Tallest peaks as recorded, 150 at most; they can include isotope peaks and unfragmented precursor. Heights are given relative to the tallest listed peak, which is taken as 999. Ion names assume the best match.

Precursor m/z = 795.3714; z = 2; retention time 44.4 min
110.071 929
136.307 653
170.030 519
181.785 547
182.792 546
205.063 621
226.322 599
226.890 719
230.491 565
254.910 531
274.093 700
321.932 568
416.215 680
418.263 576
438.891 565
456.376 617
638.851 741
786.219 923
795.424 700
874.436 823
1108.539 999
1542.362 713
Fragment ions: 110.071 = immonium H, 418.263 = y(4), 874.436 = y(8), 1108.539 = y(10)
Proposed sequence: NTHESFHFGDTGLK
ID confidence: 0.60
Other candidates: anything else 0.40

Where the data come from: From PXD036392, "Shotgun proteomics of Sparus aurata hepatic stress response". This sample is of Sparus aurata origin. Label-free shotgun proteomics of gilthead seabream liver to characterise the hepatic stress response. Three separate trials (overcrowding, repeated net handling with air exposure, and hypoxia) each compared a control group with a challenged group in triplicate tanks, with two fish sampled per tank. Sample conditions: material: liver; trial: overcrowding; time: 54 days. Digestion enzyme: trypsin. Tandem mass spectra were obtained on Q Exactive.